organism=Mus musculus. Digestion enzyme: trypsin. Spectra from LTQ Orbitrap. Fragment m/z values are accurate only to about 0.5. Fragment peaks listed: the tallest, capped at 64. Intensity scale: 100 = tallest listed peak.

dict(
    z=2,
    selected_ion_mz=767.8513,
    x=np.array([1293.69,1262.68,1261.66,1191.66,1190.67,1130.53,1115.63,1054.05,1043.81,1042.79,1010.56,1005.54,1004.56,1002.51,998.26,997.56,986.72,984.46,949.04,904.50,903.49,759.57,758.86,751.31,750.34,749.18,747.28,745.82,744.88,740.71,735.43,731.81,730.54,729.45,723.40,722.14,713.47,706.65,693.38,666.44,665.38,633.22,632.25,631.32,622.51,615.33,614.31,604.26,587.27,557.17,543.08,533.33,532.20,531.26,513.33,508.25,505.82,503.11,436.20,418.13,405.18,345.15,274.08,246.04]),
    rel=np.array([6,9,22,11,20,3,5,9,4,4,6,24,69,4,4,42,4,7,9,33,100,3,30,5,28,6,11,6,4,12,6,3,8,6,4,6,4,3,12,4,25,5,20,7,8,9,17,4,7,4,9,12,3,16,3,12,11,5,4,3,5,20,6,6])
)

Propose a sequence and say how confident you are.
{"C[+57.0215]LAE[+57.0215]TPLC[+57.0215]GATER": "strong"}

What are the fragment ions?
903.49: y8 | 1004.56: y9 | 904.50: y8 13C | 758.86: parent-H2O^2+ | 1005.54: y9 13C | 1261.66: y11 | 1190.67: y10 | 345.15: b3 | 632.25: b5 | 614.31: b5-H2O | 531.26: b4 | 533.33: y5 | 693.38: y6 | 1191.66: y10 13C | 615.33: b5-H2O 13C | 1262.68: y11 13C | 984.46: b8-H2O | 631.32: y11^2+ | 274.08: b2 | 729.45: b6 | 633.22: b5 13C | 405.18: y3 | 604.26: a5 | 1002.51: b8 | 1130.53: b10 | 532.20: b4 13C | 513.33: b4-H2O

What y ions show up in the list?
y3, y5, y6, y8, y9, y10 and y11.

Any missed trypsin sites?
No.

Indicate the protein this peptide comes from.
PDZ domain-containing protein 8 (Pdzd8, B9EJ80), residues 877 to 889.